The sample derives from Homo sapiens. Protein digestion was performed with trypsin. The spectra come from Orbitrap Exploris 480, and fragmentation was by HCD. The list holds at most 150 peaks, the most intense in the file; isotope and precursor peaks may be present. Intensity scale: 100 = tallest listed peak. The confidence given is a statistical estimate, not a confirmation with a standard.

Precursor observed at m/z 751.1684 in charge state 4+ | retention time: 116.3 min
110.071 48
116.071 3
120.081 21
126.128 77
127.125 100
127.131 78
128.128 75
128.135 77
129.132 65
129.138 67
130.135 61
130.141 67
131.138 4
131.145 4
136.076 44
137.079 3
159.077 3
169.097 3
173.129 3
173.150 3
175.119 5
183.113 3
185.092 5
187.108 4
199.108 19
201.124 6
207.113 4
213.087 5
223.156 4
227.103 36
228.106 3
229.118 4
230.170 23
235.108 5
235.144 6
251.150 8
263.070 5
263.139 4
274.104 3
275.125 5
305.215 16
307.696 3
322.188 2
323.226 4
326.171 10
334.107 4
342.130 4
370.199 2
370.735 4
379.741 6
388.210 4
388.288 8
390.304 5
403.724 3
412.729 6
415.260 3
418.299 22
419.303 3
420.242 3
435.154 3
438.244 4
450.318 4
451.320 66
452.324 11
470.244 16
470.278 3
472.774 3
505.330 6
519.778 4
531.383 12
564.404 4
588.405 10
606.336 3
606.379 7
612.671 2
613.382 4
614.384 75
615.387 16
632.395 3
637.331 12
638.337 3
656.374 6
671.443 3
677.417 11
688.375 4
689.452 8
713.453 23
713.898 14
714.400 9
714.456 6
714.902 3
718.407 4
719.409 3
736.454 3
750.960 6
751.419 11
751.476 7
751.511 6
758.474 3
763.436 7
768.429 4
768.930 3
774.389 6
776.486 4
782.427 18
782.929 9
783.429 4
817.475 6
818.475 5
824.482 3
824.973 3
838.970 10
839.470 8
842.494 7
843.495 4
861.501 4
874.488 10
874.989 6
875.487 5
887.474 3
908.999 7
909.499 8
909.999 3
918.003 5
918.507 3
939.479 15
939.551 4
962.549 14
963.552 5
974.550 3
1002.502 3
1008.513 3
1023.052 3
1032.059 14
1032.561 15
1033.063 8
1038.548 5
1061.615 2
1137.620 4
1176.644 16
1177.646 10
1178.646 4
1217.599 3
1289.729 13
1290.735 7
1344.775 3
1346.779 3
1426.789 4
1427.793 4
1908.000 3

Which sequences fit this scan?
(+304.21)-LLGTSADVDIHHLASLDPEVYK(+304.21)
Conf.: 0.99

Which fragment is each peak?
y1 (451.320); y2 (614.384); y2(2+) (307.696); y3 (713.453); y4 (842.494); y5 (939.551); y5(2+) (470.278); b1 (418.299); b2 (531.383); b3 (588.405); b4 (689.452); b5 (776.486); b7 (962.549); b8 (1061.615); b9 (1176.644); b10 (1289.729); b11 (1426.789); b11(2+) (713.898); b12(2+) (782.427); b13(2+) (838.970); b14(2+) (874.488); b15(2+) (918.003); b16(2+) (974.550); b17(2+) (1032.059); b17(3+) (688.375); y4-18 (824.482); b4-18 (671.443); b5-18 (758.474); b15-18(2+) (908.999); b17-18(2+) (1023.052); a1 (390.304); internal-GT (159.077); internal-SL-28 (173.129); internal-SL-18 (183.113); internal-DP-28 (185.092); internal-PE-28 (199.108); internal-SL (201.124); internal-DP (213.087); internal-IH-28 (223.156); internal-PE (227.103); internal-DI (229.118); internal-VY-28 (235.144); internal-IH (251.150); internal-VY (263.139); internal-SAD (274.104); internal-HH (275.125); internal-HLA (322.188); internal-LDP (326.171); internal-DPE (342.130); internal-IHH (388.210); imm H (110.071); imm Y (136.076); cleaved tag (305.215); tag reporter (126.128); tag reporter (127.125); tag reporter (127.131); tag reporter (128.128); tag reporter (128.135); tag reporter (129.132); tag reporter (129.138); tag reporter (130.135); tag reporter (130.141); tag reporter (131.138); tag reporter (131.145); imm Y M+1 (137.079); internal-PE M+1 (228.106); b1 M+1 (419.303); y1 M+1 (452.324); y2 M+1 (615.387); b11(2+) M+1 (714.400); y3 M+1 (714.456); b11(2+) M+2 (714.902); b12(2+) M+1 (782.929); b12(2+) M+2 (783.429); b13(2+) M+1 (839.470); y4 M+1 (843.495); b14(2+) M+1 (874.989); b14(2+) M+2 (875.487); b15-18(2+) M+1 (909.499); b15-18(2+) M+2 (909.999); b15(2+) M+1 (918.507); b7 M+1 (963.552); b17(2+) M+1 (1032.561); b17(2+) M+2 (1033.063); b9 M+1 (1177.646); b9 M+2 (1178.646); b10 M+1 (1290.735); b11 M+1 (1427.793)

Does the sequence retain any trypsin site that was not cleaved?
No site was missed.